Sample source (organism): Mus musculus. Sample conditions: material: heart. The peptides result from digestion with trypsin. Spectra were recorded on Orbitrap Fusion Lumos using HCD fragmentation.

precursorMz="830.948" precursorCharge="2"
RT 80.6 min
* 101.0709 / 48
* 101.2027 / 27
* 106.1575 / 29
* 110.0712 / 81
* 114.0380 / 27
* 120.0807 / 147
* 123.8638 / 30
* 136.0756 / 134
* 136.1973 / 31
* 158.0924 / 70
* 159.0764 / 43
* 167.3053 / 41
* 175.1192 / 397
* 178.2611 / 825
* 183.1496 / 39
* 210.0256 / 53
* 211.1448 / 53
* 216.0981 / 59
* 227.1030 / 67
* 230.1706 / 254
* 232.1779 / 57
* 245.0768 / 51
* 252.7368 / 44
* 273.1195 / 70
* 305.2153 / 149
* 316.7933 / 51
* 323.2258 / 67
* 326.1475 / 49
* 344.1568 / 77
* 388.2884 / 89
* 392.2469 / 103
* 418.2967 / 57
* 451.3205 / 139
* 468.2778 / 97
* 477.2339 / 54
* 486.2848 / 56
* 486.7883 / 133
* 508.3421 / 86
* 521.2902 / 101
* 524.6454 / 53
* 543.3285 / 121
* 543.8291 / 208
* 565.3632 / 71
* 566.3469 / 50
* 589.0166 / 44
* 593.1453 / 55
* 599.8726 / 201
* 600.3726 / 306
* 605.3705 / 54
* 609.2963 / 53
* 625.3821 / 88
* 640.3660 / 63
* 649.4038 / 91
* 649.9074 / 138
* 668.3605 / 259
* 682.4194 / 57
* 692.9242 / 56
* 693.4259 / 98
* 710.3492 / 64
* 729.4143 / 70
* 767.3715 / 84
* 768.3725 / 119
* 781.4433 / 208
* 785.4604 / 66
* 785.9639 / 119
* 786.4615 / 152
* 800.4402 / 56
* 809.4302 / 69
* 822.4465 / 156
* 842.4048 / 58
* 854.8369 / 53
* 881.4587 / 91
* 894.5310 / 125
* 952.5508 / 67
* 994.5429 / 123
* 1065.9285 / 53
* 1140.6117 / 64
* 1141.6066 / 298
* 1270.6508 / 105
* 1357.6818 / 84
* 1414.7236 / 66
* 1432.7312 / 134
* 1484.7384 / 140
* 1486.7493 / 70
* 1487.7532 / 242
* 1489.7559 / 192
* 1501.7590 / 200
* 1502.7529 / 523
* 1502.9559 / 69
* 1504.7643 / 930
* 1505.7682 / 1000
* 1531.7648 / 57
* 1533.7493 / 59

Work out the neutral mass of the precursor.
From (m/z − 1.00728) × 2 we get 1659.881 Da.

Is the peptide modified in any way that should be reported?
Yes, report a TMTpro tag on the N-terminus.

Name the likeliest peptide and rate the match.
#1 (+304.21)-SEFLLGTFTGER, very high

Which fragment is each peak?
y1 175.1192 | y5 609.2963 | y6 710.3492 | y7 767.3715 | y10 1140.6117 | b1 392.2469 | b2 521.2902 | b3 668.3605 | b4 781.4433 | b5 894.5310 | y1-17 158.0924 | y3-17 344.1568 | a3 640.3660 | p-17(2+) 822.4465 | imm F 120.0807 | whole tag 305.2153

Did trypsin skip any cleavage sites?
No, none.

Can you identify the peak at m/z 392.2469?
The signal at m/z 392.2469 is annotated b1: the first residue (S), charge 1+.